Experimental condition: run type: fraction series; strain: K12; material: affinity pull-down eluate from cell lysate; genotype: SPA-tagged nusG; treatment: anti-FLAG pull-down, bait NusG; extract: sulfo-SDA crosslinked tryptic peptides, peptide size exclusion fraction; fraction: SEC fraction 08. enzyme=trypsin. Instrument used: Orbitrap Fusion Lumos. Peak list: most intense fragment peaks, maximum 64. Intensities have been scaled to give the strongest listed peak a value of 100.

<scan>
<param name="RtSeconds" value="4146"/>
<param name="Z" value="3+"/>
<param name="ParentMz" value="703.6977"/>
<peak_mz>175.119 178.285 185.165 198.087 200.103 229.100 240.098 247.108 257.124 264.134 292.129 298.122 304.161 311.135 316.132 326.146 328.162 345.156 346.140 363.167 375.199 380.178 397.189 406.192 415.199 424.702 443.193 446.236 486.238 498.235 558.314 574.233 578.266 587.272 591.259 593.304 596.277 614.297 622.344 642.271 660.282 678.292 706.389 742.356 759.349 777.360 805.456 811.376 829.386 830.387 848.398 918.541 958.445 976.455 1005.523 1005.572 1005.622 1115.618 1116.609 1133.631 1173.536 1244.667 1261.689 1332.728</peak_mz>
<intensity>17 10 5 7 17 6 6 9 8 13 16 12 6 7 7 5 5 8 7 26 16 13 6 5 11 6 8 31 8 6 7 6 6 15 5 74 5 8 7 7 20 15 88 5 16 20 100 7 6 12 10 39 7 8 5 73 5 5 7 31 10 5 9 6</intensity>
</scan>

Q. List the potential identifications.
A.
* QYAPMSVAQQSLVLFAAER (0.99)

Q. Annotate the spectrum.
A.
175.119: y1
200.103: int(AQ)
229.100: int(PM)
257.124: int(QQ)
264.134: a2
292.129: b2
298.122: int(PMS-H2O)
304.161: y2
316.132: int(PMS)
328.162: int(AQQ)
345.156: b3-H2O
346.140: b3-NH3
363.167: b3
375.199: y3
415.199: int(PMSV)
443.193: b4-NH3
446.236: y4
486.238: int(PMSVA)
558.314: y10-H2O 2+
574.233: b5-NH3
591.259: b5
593.304: y5
614.297: int(PMSVAQ)
622.344: y11-H2O 2+
660.282: b6-H2O
678.292: b6
706.389: y6
759.349: b7-H2O
777.360: b7
805.456: y7
830.387: b8-H2O
848.398: b8
918.541: y8
958.445: b9-H2O
976.455: b9
1005.572: y9
1115.618: y10-H2O
1116.609: y10-NH3
1133.631: y10
1173.536: b11-H2O
1244.667: y11-NH3
1261.689: y11
1332.728: y12

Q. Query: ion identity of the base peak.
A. Assignment for m/z 805.456: y7, i.e. the last 7 residues (VLFAAER), charge 1+.

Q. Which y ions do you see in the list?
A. y1, y2, y3, y4, y5, y6, y7, y8, y9, y10, y11 and y12.

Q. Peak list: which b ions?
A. b2, b3, b5, b6, b7, b8 and b9.

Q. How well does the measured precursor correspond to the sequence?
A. The calculated value is m/z 703.6981, and the resulting error is -0.6 ppm.